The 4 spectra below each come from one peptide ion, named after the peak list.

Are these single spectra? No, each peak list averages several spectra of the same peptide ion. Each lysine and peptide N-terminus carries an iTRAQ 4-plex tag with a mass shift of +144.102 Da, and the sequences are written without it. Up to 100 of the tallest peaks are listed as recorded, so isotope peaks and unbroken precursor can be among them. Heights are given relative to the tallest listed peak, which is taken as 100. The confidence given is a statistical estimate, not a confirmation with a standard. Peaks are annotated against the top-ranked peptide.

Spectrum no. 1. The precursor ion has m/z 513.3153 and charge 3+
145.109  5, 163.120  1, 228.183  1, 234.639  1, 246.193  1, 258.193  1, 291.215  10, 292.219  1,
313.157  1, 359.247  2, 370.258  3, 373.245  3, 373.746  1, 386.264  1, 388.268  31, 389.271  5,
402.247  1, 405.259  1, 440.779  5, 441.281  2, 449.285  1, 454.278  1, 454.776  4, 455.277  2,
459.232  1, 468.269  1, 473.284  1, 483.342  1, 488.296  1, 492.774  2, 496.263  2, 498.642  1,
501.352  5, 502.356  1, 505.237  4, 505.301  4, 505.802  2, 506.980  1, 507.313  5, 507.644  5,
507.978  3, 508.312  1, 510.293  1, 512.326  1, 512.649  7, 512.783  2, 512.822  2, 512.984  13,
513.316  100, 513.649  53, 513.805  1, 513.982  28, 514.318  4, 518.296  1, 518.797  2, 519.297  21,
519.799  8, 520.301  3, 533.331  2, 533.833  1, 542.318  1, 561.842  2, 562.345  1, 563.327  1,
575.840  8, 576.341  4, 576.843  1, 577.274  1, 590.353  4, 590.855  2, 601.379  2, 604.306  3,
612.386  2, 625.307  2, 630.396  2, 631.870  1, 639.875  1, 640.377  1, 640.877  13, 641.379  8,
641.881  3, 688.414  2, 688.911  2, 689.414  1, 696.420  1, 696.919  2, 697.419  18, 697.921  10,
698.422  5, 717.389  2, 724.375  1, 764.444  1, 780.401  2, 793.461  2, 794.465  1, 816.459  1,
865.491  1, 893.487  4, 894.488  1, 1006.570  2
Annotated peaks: tag ion (145.11), b1+ (258.19), y1+ (291.22), y1+ isotope (292.22), y2-H2O+ (370.26), b4++ (373.25), b4++ isotope (373.75), y2+ (388.27), y2+ isotope (389.27), b5++ (454.78), b5++ isotope (455.28), b3+ (473.28), y3-H2O+ (483.34), internal-TNK (488.30), y3+ (501.35), y3+ isotope (502.36), parent-H2O+++ (507.31), parent-NH3+++ (507.64), parent-NH3+++ isotope (507.98), parent-NH3+++ 2nd isotope (508.31), b6-H2O++ (510.29), parent+++ (513.32), parent+++ isotope (513.65), parent+++ 2nd isotope (513.98), parent+++ 3rd isotope (514.32), b6++ (519.30), b6++ isotope (519.80), b6++ 2nd isotope (520.30), y6++ (533.33), y6++ isotope (533.83), b7++ (575.84), b7++ isotope (576.34), b7++ 2nd isotope (576.84), y7++ (590.35), y7++ isotope (590.86), y4-H2O+ (612.39), y4+ (630.40), y8-H2O++ (631.87), y8++ (640.88), y8++ isotope (641.38), y8++ 2nd isotope (641.88), y5+ (793.46), y5+ isotope (794.47)
Assignment: LTNKYELPK
Probability correct: 99%
Monoisotopic mass: 1536.9241 Da; Explained intensity: 73%; Bond coverage: 8 of 8

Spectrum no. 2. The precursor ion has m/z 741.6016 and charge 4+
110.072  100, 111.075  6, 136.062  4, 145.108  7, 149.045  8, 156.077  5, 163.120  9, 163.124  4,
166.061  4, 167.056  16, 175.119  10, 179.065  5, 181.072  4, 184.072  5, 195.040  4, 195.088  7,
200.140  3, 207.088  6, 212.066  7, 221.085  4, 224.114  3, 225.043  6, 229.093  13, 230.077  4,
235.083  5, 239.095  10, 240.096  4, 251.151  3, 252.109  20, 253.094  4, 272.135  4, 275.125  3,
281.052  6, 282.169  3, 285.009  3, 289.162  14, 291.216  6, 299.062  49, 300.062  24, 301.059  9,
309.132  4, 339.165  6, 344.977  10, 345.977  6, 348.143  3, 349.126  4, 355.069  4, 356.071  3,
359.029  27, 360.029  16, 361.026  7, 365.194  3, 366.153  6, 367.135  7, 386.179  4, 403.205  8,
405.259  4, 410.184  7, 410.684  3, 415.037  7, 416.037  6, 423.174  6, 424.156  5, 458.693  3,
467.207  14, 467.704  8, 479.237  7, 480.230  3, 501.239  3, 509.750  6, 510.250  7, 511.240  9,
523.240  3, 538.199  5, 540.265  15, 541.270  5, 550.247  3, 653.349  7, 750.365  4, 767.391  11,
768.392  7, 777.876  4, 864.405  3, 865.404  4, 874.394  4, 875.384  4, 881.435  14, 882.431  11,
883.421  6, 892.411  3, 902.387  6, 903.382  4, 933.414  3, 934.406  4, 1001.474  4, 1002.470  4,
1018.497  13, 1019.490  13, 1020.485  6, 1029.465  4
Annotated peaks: imm H (110.07), imm H isotope (111.08), tag ion (145.11), y1+ (175.12), y2-NH3+ (272.14), b1+ (282.17), y2+ (289.16), internal-NGH (309.13), internal-NIH (365.19), internal-HNN (366.15), y3-NH3+ (386.18), y3+ (403.21), internal-NNGH (423.17), internal-HNNI (479.24), y8-NH3++ (501.24), y8++ (509.75), b3+ (510.25), y4+ (540.27), y4+ isotope (541.27), b4-NH3+ (550.25), y5+ (653.35), y6-NH3+ (750.37), y6+ (767.39), y6+ isotope (768.39), y7-NH3+ (864.41), y7+ (881.44), y7+ isotope (882.43), y7+ 2nd isotope (883.42), b22+++ (892.41), y8-NH3+ (1001.47), y8-NH3+ isotope (1002.47), y8+ (1018.50), y8+ isotope (1019.49), y8+ 2nd isotope (1020.49)
Assignment: HNNGHNNIHNNGHNNIHNNIHNNR
Probability correct: 99%
Monoisotopic mass: 2962.3775 Da; Explained intensity: 41%; Bond coverage: 10 of 23

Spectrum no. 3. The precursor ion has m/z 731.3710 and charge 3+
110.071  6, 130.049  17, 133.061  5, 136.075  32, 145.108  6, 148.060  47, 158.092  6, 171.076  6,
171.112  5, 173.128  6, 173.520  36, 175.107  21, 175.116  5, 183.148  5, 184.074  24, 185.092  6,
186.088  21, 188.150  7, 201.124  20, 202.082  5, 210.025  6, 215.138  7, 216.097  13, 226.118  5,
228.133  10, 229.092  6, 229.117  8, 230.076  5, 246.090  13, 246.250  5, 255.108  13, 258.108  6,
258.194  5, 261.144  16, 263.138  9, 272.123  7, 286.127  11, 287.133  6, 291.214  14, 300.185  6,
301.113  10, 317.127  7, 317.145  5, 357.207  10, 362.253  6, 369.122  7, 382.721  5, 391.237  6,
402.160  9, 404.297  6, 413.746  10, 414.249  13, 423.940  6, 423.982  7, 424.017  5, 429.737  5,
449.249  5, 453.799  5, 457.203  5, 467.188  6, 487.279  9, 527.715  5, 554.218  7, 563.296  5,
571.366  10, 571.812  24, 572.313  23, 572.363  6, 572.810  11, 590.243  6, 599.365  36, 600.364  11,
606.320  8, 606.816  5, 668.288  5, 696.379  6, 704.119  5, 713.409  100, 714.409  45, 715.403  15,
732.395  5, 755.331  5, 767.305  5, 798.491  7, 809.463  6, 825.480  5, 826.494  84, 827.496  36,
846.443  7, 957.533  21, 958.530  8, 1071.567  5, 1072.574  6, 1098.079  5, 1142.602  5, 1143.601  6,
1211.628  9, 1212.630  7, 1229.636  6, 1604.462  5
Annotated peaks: y1-H2O+ (130.05), tag ion (145.11), y1+ (148.06), b1+ (258.19), y2+ (261.14), internal-TNA (287.13), internal-NAD (301.11), internal-MNA (317.13), internal-TTN (317.15), internal-TNAD (402.16), a4+ (571.37), a4+ isotope (572.36), b4+ (599.37), b4+ isotope (600.36), b5-NH3+ (696.38), b5+ (713.41), b5+ isotope (714.41), b5+ 2nd isotope (715.40), a6+ (798.49), b6-NH3+ (809.46), b6+ (826.49), b6+ isotope (827.50), b7+ (957.53), b7+ isotope (958.53), b8+ (1071.57), b8+ isotope (1072.57), b9+ (1142.60), b9+ isotope (1143.60), b10-H2O+ (1211.63), b10-H2O+ isotope (1212.63), b10+ (1229.64)
Assignment: LNNLNIMNASLSTTNADIE
Probability correct: 99%
Monoisotopic mass: 2191.0912 Da; Explained intensity: 48%; Bond coverage: 10 of 18

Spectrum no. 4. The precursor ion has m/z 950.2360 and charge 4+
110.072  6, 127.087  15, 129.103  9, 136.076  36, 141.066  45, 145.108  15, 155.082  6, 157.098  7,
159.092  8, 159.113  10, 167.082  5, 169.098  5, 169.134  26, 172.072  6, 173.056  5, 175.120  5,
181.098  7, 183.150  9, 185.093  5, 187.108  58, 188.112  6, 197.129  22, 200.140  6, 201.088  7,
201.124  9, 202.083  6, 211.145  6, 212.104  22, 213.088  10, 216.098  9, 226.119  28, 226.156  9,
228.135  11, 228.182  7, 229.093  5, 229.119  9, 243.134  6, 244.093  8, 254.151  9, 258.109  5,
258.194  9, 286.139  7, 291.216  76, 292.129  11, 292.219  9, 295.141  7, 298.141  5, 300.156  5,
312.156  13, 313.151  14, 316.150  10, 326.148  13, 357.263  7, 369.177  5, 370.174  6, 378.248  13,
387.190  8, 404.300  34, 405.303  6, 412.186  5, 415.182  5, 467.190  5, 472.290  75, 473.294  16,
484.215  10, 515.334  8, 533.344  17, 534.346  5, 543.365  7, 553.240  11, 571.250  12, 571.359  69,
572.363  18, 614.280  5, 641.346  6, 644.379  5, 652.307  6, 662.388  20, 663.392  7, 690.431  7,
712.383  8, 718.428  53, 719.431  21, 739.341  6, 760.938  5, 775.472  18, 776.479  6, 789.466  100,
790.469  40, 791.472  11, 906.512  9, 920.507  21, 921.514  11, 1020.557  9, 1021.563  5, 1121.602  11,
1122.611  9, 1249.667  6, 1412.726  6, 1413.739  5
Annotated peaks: imm Y (136.08), tag ion (145.11), internal-SV-CO (159.11), internal-SV-H2O (169.10), internal-PV-CO (169.13), internal-GN (172.07), internal-DP-CO (185.09), internal-SV (187.11), internal-SV isotope (188.11), internal-PV (197.13), internal-EA (201.09), internal-VE-CO (201.12), internal-NS (202.08), internal-DP (213.09), internal-QS (216.10), internal-PQ (226.12), internal-VE (229.12), internal-LE (243.13), b1+ (258.19), internal-AVD (286.14), y1+ (291.22), internal-YQ (292.13), y1+ isotope (292.22), internal-PQS-H2O (295.14), internal-SVE-H2O (298.14), internal-VEA (300.16), internal-VDP (312.16), internal-PQS (313.15), internal-SVE (316.15), b2+ (357.26), internal-PQSG (370.17), internal-SVEA (387.19), y2+ (404.30), y2+ isotope (405.30), internal-EAVD (415.18), b3+ (472.29), b3+ isotope (473.29), internal-PQSGN (484.22), y3-H2O+ (515.33), y3+ (533.34), y3+ isotope (534.35), a4+ (543.37), internal-PQSGNS (571.25), b4+ (571.36), b4+ isotope (572.36), y4-H2O+ (644.38), y4+ (662.39), y4+ isotope (663.39), a5+ (690.43), b5+ (718.43), b5+ isotope (719.43), y5+ (775.47), y5+ isotope (776.48), b6+ (789.47), b6+ isotope (790.47), b6+ 2nd isotope (791.47), y6+ (906.51), b7+ (920.51), b7+ isotope (921.51), y7+ (1020.56), y7+ isotope (1021.56), y8+ (1121.60), y8+ isotope (1122.61), y9+ (1249.67), y10+ (1412.73), y10+ isotope (1413.74)
Assignment: IVDVFAMPQSGNSVSVEAVDPVYQTNMLEELK
Probability correct: 99%
Monoisotopic mass: 3796.9147 Da; Explained intensity: 79%; Bond coverage: 17 of 31

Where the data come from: The specimen is from Plasmodium falciparum. Acquired with HCD fragmentation.